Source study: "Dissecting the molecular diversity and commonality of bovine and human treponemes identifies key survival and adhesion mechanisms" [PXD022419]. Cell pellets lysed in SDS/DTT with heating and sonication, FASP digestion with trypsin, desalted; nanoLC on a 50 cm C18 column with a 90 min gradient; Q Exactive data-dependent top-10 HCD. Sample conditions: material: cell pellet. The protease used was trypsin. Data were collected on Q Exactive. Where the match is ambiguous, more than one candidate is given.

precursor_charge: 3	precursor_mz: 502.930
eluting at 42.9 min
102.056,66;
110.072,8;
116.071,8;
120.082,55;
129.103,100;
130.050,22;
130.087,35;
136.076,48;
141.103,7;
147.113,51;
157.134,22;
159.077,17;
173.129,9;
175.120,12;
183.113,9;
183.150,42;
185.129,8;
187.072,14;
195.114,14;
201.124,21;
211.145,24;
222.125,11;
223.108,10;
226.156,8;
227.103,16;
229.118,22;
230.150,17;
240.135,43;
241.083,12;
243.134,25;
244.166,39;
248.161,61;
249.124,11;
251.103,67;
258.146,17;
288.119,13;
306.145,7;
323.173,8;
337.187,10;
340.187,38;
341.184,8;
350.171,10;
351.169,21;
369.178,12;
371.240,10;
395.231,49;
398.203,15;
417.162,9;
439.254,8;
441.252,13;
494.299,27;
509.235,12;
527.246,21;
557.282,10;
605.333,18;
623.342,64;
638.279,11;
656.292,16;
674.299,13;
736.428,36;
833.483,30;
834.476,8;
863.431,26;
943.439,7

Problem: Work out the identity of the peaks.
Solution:
147.11: y1 +K
248.16: y2 +T
395.23: y3 +F
494.30: y4 +V
623.34: y5 +E
736.43: y6 +L
833.48: y7 +P
258.15: b2 +EK
674.30: b6
129.10: y1-H2O
130.09: y1-NH3
116.07: y2-NH3++
605.33: y5-H2O
240.14: b2-H2O
341.18: b3-H2O
398.20: b4-H2O
527.25: b5-H2O
656.29: b6-H2O
102.06: a1
230.15: a2
159.08: internal-TG
183.15: internal-PL-CO
187.07: internal-GE
201.12: internal-EV-CO
211.15: internal-PL
227.10: internal-EP
229.12: internal-EV
243.13: internal-LE
249.12: internal-FT
288.12: internal-TGE
340.19: internal-EPL
417.16: internal-TGEE
439.25: internal-PLEV
120.08: imm F

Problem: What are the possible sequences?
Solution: EKTGEEPLEVFTK, 99%

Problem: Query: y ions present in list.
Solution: y1, y2, y3, y4, y5, y6 and y7.